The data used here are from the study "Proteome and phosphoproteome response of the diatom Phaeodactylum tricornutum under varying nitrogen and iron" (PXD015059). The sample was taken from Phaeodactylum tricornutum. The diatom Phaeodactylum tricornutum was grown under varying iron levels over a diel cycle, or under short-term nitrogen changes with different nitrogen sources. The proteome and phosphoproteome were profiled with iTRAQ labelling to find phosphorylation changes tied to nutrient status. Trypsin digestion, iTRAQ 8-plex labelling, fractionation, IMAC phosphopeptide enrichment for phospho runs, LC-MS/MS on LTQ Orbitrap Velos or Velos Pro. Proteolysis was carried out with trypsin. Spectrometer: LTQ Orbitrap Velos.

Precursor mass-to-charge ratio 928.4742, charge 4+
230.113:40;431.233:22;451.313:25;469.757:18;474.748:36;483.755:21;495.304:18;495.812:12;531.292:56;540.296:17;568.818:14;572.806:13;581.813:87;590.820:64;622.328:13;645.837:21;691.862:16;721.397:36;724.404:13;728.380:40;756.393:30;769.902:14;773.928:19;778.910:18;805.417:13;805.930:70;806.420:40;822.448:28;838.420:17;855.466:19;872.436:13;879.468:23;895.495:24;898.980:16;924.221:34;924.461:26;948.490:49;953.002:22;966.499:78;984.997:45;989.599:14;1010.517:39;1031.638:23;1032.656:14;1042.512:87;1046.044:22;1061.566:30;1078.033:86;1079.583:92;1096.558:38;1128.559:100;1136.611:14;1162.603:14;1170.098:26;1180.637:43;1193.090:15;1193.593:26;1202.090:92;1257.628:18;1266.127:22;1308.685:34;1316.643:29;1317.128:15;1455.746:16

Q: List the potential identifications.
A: (itraq8)-TTDVTGSITQFTADDGSVVEM(ox)VM(ox)PGDRIK(itraq8) (99%)

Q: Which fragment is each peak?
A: 230.113 int TQ | 451.313 y1 | 495.304 y6^2 | 568.818 y7^2 | 622.328 b3 | 691.862 y9^2 | 721.397 b4 | 756.393 y10^2 | 773.928 y11-CH4SO^2 | 805.930 y11^2 | 822.448 b5 | 855.466 y12^2 | 879.468 b6 | 898.980 y13^2 | 924.221 p-NH3^4 | 948.490 b7-H2O | 953.002 y15-CH4SO^2 | 966.499 b7 | 984.997 y15^2 | 989.599 y6 | 1010.517 y16-CH4SO^2 | 1042.512 y16^2 | 1061.566 b8-H2O | 1078.033 y17^2 | 1079.583 b8 | 1096.558 y18-CH4SO^2 | 1128.559 y18^2 | 1162.603 b9-H2O | 1170.098 y19-CH4SO^2 | 1180.637 b9 | 1193.090 y19-H2O^2 | 1193.593 y19-NH3^2 | 1202.090 y19^2 | 1257.628 y20-NH3^2 | 1266.127 y20^2 | 1308.685 b10 | 1316.643 y21^2 | 1455.746 b11